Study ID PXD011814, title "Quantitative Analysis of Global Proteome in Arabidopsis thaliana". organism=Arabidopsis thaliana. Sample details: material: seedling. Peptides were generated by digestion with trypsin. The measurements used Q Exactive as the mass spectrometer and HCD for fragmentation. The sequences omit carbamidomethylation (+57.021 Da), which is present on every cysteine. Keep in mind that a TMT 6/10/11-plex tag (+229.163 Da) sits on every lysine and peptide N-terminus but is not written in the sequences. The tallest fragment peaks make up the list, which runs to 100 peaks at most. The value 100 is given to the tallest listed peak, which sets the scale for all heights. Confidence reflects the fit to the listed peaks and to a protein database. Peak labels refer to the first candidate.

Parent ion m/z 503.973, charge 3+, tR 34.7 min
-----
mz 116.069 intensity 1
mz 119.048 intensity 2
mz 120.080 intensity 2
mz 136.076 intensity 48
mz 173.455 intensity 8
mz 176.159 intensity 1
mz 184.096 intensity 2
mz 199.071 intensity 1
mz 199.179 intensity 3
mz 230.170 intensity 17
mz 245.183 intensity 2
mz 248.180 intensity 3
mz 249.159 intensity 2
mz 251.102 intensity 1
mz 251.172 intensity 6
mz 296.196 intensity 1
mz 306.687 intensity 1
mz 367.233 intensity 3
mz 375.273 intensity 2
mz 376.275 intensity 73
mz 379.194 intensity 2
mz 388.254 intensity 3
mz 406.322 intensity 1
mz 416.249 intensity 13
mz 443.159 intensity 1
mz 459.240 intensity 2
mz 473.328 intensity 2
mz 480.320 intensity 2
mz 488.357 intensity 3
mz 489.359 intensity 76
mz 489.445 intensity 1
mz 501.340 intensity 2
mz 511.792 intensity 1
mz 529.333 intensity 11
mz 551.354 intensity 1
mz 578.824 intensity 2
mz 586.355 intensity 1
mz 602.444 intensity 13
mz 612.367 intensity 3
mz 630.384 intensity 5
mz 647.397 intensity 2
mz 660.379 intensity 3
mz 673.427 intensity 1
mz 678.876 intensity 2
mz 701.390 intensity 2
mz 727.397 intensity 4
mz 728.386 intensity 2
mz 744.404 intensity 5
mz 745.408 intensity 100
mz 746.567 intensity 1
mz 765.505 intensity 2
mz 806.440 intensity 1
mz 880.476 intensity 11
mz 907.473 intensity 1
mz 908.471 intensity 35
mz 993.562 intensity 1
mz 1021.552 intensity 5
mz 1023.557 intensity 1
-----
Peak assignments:
376.28: y1 +K
489.36: y2 +I
245.18: y2²⁺
602.44: y3 +L
765.51: y4 +Y
416.25: b1 +W
529.33: b2 +I
630.38: b3 +T
745.41: b4 +D
908.47: b5 +Y
1021.55: b6 +L
612.37: b3-H2O
727.40: b4-H2O
388.25: a1
501.34: a2
880.48: a5
993.56: a6
136.08: immonium Y
230.17: intact tag
Ranking:
#1 WITDYLIK	0.99
Modified residues: only the fixed ones | Elemental formula: C68[13C]8H118N12[15N]2O17 | Calculated mass: 1508.9008 Da | Intensity explained: 84% | Measured neutral mass: 1508.897 Da | Residues whose order the peaks leave open: none